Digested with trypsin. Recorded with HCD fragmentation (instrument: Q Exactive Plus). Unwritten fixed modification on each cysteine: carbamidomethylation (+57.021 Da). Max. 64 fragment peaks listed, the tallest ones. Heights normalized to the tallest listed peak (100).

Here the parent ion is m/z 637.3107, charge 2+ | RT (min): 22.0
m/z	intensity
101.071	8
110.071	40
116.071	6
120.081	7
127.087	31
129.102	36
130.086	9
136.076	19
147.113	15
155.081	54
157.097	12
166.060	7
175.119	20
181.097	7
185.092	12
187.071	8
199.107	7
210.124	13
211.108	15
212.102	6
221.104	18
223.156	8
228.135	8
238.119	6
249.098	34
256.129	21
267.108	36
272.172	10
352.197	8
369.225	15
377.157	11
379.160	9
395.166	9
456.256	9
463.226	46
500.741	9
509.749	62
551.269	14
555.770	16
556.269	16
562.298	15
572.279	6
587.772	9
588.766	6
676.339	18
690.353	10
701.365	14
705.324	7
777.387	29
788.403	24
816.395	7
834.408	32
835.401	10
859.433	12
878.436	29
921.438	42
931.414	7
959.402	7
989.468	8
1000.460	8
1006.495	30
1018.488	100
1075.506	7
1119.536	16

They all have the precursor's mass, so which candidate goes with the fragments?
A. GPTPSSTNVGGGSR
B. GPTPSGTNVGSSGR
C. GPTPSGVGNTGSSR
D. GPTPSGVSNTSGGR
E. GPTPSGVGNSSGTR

It is B, GPTPSGTNVGSSGR. Matched b and y ions by option: 8 for A, 12 for B, 9 for C, 9 for D and 9 for E.

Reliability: 99%
Matched peaks:
127.087 → a2
129.102 → internal-VG-CO
155.081 → b2
157.097 → internal-VG
175.119 → y1
181.097 → internal-PT-H2O
185.092 → internal-PS
199.107 → internal-PT
228.135 → a3
238.119 → b3-H2O
256.129 → b3
463.226 → y5
500.741 → y11-H2O(2+)
509.749 → y11(2+)
551.269 → y12-H2O(2+)
556.269 → internal-PSGTNV
562.298 → y6
676.339 → y7
777.387 → y8
816.395 → y9-H2O
834.408 → y9
921.438 → y10
1018.488 → y11
1119.536 → y12